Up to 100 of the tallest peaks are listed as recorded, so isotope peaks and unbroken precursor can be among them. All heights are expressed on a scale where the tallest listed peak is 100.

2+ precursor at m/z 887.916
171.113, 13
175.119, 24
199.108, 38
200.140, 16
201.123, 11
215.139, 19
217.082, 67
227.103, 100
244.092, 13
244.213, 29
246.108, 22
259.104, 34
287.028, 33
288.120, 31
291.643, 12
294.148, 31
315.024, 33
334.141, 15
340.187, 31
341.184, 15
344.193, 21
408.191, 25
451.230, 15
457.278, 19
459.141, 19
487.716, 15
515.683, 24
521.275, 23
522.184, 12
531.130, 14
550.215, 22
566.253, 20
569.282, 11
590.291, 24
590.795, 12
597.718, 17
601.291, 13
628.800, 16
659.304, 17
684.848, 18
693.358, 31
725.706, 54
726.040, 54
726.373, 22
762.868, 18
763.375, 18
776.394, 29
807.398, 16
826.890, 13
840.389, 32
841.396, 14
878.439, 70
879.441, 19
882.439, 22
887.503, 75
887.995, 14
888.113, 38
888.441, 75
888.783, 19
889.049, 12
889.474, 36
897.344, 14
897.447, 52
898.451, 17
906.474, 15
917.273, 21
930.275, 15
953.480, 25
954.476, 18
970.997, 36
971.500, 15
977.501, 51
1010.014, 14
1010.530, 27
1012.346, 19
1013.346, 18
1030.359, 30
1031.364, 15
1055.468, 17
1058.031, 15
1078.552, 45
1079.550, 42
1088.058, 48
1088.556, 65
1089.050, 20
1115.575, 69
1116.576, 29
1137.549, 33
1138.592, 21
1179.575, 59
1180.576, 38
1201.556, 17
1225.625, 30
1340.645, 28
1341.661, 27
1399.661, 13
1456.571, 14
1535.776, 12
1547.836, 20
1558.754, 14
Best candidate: SEAFDFTVALQDFER
Estimated confidence: firm
Share of listed intensity explained: 19%
Bonds covered: 11 of 14
From protein: NECAP PHear domain-containing protein (EHI_007350, C4M7C6)
Location: 111-125
Protein's organism: Entamoeba histolytica
Fragment annotation:
175.12	y1
451.23	y3
566.25	y4
807.40	y6
878.44	y7
977.50	y8
1078.55	y9
1225.63	y10
1340.65	y11
1558.75	y13
217.08	b2
288.12	b3
550.22	b5
334.14	internal AFD
879.44	y7 M+1
1079.55	y9 M+1

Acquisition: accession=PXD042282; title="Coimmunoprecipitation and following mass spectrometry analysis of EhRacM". The sample was taken from Entamoeba histolytica HM-1:IMSS. Sample details: strain: HM-1:IMSS; material: trophozoites; genotype: HA-EhRacM overexpression; treatment: DSP crosslinking; medium: BIS medium; extract: anti-HA co-immunoprecipitation eluate. Proteins were cut into peptides with trypsin. Spectra from Orbitrap Fusion Lumos.